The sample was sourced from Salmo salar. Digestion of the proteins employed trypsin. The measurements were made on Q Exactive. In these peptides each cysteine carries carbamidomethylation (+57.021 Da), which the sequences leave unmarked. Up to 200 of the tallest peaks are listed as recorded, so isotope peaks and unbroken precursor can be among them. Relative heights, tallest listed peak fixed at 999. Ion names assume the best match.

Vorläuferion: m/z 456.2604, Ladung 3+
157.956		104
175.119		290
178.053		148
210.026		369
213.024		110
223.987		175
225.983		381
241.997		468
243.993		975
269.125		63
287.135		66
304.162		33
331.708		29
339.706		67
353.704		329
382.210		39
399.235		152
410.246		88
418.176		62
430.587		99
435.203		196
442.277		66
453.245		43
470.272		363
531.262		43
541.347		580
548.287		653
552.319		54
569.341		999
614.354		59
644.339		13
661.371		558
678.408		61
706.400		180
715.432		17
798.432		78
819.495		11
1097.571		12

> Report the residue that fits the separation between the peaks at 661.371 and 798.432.
The peaks are 137.061 apart, matching histidine (H) with residue mass 137.059.

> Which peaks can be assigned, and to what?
[(175.119, "y(1) +R"), (304.162, "y(2) +E"), (435.203, "y(3) +M"), (548.287, "y(4) +L"), (661.371, "y(5) +L"), (798.432, "y(6) +H"), (1097.571, "y(9) +EAV"), (399.235, "b(3) +RIE"), (470.272, "b(4) +A"), (569.341, "b(5) +V"), (706.400, "b(6) +H"), (353.704, "b(6)++"), (410.246, "b(7)++ +L"), (287.135, "y(2)-NH3"), (418.176, "y(3)-NH3"), (531.262, "y(4)-NH3"), (644.339, "y(5)-NH3"), (382.210, "b(3)-NH3"), (453.245, "b(4)-NH3"), (552.319, "b(5)-NH3"), (442.277, "a(4)"), (541.347, "a(5)"), (678.408, "a(6)")]

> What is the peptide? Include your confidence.
RIEAVHLLMER - almost certain, 99%

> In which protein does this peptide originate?
Ectonucleotide pyrophosphatase/phosphodiesterase family member 2 isoform X1 (LOC100380685, A0A1S3M2P8), residues 436 to 446 (not unique: other genes encoding it, 1).